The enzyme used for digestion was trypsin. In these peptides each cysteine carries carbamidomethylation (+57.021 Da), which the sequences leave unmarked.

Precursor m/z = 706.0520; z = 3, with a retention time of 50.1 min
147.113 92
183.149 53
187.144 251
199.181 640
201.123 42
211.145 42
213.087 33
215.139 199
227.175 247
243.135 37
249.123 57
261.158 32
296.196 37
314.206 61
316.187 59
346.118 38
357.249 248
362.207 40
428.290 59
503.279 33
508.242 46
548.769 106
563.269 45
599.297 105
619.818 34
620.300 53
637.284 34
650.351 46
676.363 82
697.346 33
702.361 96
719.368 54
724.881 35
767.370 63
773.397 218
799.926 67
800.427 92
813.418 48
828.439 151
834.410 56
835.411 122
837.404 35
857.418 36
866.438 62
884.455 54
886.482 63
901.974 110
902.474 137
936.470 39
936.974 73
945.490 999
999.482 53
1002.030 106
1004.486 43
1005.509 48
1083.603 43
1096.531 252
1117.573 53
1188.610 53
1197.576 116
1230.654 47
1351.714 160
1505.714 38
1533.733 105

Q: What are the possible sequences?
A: {"IISFGPRPTNFLACNAPIK": 0.99}

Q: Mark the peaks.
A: y17^2+ = 945.490, a2 = 199.181, y3 = 357.249, b2 = 227.175, y7 = 773.397, y15^2+ = 828.439, y16^2+ isotope = 902.474, y16^2+ = 901.974, y18^2+ = 1002.030, y6 = 702.361, y14^2+ isotope = 800.427, y1 = 147.113, y17-NH3^2+ = 936.974, y14^2+ = 799.926, y8 = 886.482, b3 = 314.206, y4 = 428.290, int PI-CO = 183.149, b11 = 1230.654, b10 = 1083.603, int IS = 201.123, int PI = 211.145, int ACN = 346.118, b3-H2O = 296.196, int FL = 261.158

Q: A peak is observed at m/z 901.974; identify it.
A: m/z 901.974 is assigned as y16^2+, that is, the last 16 residues (FGPRPTNFLACNAPIK), charge 2+.

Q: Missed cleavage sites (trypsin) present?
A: Missed cleavages: none.

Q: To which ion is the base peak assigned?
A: The ion at m/z 945.490 is y17^2+, corresponding to the last 17 residues (SFGPRPTNFLACNAPIK), charge 2+.